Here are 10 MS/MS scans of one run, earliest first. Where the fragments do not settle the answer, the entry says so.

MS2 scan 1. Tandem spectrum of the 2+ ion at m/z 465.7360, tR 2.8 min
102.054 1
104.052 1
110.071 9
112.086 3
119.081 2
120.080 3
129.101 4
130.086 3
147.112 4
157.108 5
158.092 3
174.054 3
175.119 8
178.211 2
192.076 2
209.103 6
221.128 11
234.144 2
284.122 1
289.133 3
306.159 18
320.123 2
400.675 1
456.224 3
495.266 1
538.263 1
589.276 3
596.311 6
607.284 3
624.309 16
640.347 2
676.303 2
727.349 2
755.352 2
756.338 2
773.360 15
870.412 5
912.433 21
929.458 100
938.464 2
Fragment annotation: no ion series assigned
Best candidate: no reliable match
Observed mass: 929.457 Da

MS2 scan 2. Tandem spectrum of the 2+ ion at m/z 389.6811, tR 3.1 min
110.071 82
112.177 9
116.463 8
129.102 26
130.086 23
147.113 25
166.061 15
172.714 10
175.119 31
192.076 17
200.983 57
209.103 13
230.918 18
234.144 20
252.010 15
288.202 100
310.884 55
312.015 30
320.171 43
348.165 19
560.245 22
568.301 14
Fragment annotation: no ion series assigned
Best candidate: none found
Observed mass: 777.348 Da

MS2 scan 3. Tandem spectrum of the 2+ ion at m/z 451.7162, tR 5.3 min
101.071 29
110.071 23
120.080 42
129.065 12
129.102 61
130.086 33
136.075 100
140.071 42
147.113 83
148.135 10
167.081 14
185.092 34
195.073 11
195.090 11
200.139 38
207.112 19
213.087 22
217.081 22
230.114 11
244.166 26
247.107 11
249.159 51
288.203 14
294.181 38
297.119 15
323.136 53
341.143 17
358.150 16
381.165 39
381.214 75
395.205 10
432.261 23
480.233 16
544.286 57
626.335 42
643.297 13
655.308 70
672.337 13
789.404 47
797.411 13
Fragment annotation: y1 (147.113) | y2 (294.181) | y3 (381.214) | y5 (672.337) | y1-H2O (129.102) | y1-NH3 (130.086) | y5-NH3 (655.308) | b2-H2O (213.087) | b3-H2O (341.143) | int(TQ) (230.114) | immonium Q (101.071) | immonium F (120.080) | immonium Y (136.075)
Best candidate: ETQYSFK, 95%
PTMs: none
Calculated monoisotopic mass: 901.4181 Da
Bond coverage: 4 of 6
Observed mass: 901.418 Da

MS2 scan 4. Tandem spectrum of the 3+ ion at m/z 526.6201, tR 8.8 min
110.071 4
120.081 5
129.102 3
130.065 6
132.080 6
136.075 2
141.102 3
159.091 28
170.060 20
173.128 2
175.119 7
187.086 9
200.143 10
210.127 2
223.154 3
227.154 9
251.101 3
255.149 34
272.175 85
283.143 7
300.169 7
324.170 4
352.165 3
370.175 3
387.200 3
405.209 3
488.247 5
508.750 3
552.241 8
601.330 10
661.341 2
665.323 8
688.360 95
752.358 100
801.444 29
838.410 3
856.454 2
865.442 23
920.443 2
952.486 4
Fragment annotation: no ion series assigned
Best candidate: no peptide assigned
Observed mass: 1576.838 Da

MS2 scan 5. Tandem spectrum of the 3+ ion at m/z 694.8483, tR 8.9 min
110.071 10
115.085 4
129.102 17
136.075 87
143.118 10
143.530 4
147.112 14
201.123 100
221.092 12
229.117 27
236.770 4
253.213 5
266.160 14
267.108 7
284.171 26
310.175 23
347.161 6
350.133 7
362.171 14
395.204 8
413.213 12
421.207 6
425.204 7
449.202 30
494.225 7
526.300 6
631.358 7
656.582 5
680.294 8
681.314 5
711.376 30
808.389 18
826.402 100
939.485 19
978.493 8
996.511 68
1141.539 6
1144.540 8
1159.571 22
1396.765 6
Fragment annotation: no ion series assigned
Best candidate: no confident match
Observed mass: 2081.523 Da

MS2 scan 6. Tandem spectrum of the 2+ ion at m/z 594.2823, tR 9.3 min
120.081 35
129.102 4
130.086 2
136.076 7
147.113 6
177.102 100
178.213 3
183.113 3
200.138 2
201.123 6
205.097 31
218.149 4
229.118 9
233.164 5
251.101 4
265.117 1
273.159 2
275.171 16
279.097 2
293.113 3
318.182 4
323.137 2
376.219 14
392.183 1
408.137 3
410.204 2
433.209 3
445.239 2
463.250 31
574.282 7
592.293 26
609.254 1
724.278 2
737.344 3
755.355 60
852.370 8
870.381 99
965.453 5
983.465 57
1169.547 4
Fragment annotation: no ion series assigned
Best candidate: no peptide assigned
Observed mass: 1186.550 Da

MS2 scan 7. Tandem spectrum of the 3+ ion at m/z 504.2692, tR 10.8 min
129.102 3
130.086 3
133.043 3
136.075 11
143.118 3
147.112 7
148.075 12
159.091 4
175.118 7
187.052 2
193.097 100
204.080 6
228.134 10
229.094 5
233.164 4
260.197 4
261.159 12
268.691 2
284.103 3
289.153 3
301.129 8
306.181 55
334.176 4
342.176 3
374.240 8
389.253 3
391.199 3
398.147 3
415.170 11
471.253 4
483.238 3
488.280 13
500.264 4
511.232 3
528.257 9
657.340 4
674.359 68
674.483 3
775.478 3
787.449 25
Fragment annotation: no ion series assigned
Best candidate: no confident match
Observed mass: 1509.786 Da

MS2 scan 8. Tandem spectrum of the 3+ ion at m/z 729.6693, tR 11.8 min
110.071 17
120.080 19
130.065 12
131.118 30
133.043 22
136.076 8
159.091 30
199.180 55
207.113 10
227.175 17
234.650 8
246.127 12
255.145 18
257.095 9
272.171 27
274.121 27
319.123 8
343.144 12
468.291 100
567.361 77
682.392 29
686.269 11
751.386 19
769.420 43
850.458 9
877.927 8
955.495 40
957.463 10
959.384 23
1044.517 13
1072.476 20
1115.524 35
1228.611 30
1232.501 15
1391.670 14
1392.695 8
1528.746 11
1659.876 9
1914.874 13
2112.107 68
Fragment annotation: no ion series assigned
Best candidate: no reliable match
Observed mass: 2185.986 Da

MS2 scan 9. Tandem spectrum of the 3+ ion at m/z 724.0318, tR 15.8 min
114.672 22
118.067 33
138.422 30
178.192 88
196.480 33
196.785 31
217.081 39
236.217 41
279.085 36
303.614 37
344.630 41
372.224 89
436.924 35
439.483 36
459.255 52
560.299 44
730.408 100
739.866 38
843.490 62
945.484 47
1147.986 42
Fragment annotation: no ion series assigned
Best candidate: unassigned
Observed mass: 2169.074 Da

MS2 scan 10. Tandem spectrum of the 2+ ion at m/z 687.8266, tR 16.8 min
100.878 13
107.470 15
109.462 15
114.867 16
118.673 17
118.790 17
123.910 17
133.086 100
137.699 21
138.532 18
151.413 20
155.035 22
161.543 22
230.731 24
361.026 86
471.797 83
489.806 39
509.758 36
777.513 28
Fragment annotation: no ion series assigned
Best candidate: none found
Observed mass: 1373.639 Da

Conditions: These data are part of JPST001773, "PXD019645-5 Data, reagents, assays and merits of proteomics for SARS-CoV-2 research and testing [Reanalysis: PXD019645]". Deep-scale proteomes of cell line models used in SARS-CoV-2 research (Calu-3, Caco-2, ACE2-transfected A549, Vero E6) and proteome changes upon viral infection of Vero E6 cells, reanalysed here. The digestion used trypsin. The spectra were recorded on Orbitrap Fusion Lumos.